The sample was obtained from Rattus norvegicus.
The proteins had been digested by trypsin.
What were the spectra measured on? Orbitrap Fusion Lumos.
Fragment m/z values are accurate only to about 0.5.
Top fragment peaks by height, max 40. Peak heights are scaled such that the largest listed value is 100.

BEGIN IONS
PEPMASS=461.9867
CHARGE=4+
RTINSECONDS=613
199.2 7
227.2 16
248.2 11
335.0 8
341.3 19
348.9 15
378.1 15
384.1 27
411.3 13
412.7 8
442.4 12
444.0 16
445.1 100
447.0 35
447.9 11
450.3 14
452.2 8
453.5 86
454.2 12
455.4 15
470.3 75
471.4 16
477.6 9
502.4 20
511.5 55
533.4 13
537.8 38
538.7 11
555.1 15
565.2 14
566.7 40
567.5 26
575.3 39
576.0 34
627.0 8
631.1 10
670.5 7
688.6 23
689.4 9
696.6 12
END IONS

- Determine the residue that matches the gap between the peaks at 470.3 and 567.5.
  The difference is 97.2, which corresponds to proline (P), residue mass 97.1.

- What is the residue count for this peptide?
  It has 16 residues.

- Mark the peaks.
  248.2 y_2 | 341.3 b_3 | 348.9 b_6++ | 384.1 y_10+++ | 411.3 y_7++ | 412.7 b_7++ | 447.0 y_8++ | 452.2 b_4-H2O | 470.3 b_4 | 471.4 b_4 13C | 477.6 b_8++ | 502.4 y_13+++ or y_9-H2O++ | 511.5 y_9++ | 567.5 b_5 | 575.3 y_10++ | 688.6 y_12++ | 696.6 b_6

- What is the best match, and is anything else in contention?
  {"RALEPEQEAGHHIETK": 0.99}

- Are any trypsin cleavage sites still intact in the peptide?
  1, located after R1.

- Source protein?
  Cell growth regulator with EF hand domain protein 1 (Cgref1, P97586), residues 197 to 212.

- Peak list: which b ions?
  b3, b4, b5, b6, b7 and b8.

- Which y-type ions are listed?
  y2, y7, y8, y9, y10 and y12.